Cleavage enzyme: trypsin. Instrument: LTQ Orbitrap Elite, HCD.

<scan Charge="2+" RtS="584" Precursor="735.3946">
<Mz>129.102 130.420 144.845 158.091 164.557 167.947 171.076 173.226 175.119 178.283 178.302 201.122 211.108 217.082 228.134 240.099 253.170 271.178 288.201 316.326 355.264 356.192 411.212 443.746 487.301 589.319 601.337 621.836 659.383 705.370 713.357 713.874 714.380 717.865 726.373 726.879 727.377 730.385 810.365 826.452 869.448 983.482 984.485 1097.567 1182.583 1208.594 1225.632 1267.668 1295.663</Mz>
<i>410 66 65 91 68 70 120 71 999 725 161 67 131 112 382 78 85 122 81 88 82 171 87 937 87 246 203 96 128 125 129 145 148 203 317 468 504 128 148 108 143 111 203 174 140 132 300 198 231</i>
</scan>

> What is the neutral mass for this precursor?
1468.775 Da, which is the difference m/z − 1.00728 multiplied by 2.

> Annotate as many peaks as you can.
mz,ion
175.119,y1
288.201,y2
487.301,y4
601.337,y5
730.385,y6
443.746,y7++
621.836,y10++
228.134,b2
356.192,b3
869.448,b7
983.482,b8
1182.583,b10
1295.663,b11
158.091,y1-NH3
271.178,y2-NH3
713.357,y6-NH3
984.485,y8-NH3
1097.567,y9-NH3
1225.632,y10-NH3
211.108,b2-NH3
1267.668,a11
726.879,p-NH3++
727.377,p-NH3++ 13C

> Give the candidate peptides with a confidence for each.
VQQLDRENQALR
Estimated confidence: 0.99

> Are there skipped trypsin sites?
Missed after R6; count 1.

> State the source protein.
FYVE and coiled-coil domain-containing protein 1 (Fyco1, Q8VDC1), residues 253 to 264.

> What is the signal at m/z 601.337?
For m/z 601.337, the assignment is y5: the last 5 residues (NQALR), charge 1+.